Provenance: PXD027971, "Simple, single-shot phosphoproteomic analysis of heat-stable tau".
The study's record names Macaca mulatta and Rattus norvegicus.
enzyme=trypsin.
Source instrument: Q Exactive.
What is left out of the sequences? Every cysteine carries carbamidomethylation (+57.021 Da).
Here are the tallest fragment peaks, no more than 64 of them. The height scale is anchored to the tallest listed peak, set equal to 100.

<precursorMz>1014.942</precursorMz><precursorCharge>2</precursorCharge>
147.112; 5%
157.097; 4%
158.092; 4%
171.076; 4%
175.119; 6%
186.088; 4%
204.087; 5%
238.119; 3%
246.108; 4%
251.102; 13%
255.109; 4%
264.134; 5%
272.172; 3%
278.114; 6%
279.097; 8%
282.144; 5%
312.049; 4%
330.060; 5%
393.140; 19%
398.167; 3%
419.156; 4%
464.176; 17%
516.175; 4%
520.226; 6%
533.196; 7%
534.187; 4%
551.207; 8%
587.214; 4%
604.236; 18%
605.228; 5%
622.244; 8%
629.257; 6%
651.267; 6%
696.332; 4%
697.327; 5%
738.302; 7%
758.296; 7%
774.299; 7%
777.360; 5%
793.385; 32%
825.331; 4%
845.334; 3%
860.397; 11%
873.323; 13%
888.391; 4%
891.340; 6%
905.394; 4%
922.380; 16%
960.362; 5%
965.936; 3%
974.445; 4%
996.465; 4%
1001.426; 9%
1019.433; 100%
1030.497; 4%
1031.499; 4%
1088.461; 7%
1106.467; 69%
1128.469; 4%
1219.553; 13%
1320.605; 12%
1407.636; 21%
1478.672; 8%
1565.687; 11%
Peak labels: 1019.433: y9, 1106.467: y10, 1407.636: y13, 393.140: b3, 604.236: b6-H2O, 464.176: b4, 922.380: y8, 1219.553: y11, 251.102: a2, 1320.605: y12, 1565.687: y15, 1001.426: y9-H2O, 1478.672: y14, 622.244: b6, 279.097: b2, 551.207: b5, 533.196: b5-H2O, 1088.461: y10-H2O, 738.302: y6, 651.267: y5, 278.114: internal YN, 629.257: internal PPSSME, 520.226: y4, 605.228: b6-NH3, 264.134: internal SPP-H2O, 147.112: y1, 282.144: internal SPP, 246.108: internal SAS, 825.331: y7, 905.394: b9-H2O, 186.088: internal NA, 534.187: b5-NH3, 158.092: internal NA-CO
Top hit: DYNASASTISPPSSMEEDK (confidence 99%)
Modified residues: none | Matched intensity: 71% | Backbone bonds with an ion: 15 of 18 | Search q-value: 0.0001 | Stretches of unproven order: D1-Y2, E16-D18